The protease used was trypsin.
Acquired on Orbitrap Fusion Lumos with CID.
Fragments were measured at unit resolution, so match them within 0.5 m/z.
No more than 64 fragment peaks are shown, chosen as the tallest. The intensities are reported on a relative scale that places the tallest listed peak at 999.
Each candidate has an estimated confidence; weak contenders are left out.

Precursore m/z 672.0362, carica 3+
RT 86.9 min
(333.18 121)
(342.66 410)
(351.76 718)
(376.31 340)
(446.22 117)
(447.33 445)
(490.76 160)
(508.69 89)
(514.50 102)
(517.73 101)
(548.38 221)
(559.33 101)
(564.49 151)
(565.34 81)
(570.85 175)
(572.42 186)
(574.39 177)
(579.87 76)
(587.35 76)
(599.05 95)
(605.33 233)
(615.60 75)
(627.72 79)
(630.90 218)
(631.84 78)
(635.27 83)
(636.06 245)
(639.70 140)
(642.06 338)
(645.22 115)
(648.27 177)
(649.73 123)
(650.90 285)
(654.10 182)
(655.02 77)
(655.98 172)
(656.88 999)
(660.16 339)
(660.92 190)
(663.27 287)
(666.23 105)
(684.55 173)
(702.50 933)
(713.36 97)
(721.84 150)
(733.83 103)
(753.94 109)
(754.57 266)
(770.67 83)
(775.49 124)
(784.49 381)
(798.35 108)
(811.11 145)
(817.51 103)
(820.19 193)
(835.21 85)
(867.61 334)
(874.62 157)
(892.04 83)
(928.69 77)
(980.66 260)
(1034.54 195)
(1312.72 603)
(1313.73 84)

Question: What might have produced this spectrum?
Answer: VRGDINVLLC(+57.02)GDPGTAK(+229.16) 99%

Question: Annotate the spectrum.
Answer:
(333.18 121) n/a
(342.66 410) n/a
(351.76 718) y5++
(376.31 340) y1
(446.22 117) n/a
(447.33 445) y2
(490.76 160) b9++
(508.69 89) n/a
(514.50 102) n/a
(517.73 101) y8++
(548.38 221) y3
(559.33 101) n/a
(564.49 151) n/a
(565.34 81) n/a
(570.85 175) b10++
(572.42 186) n/a
(574.39 177) y9++
(579.87 76) n/a
(587.35 76) y4-H2O
(599.05 95) n/a
(605.33 233) y4
(615.60 75) n/a
(627.72 79) n/a
(630.90 218) y10++
(631.84 78) n/a
(635.27 83) n/a
(636.06 245) n/a
(639.70 140) n/a
(642.06 338) n/a
(645.22 115) n/a
(648.27 177) n/a
(649.73 123) n/a
(650.90 285) n/a
(654.10 182) n/a
(655.02 77) n/a
(655.98 172) n/a
(656.88 999) b12++
(660.16 339) n/a
(660.92 190) n/a
(663.27 287) n/a
(666.23 105) parent-H2O+++
(684.55 173) n/a
(702.50 933) y5
(713.36 97) n/a
(721.84 150) n/a
(733.83 103) b14++
(753.94 109) n/a
(754.57 266) b7
(770.67 83) n/a
(775.49 124) b15-H2O++
(784.49 381) b15++
(798.35 108) n/a
(811.11 145) b16-H2O++
(817.51 103) y6
(820.19 193) b16++
(835.21 85) n/a
(867.61 334) b8
(874.62 157) y7
(892.04 83) n/a
(928.69 77) n/a
(980.66 260) b9
(1034.54 195) y8
(1312.72 603) b12
(1313.73 84) b12 iso1

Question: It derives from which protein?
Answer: DNA replication licensing factor MCM2 (MCM2, P49736), residues 513 to 529.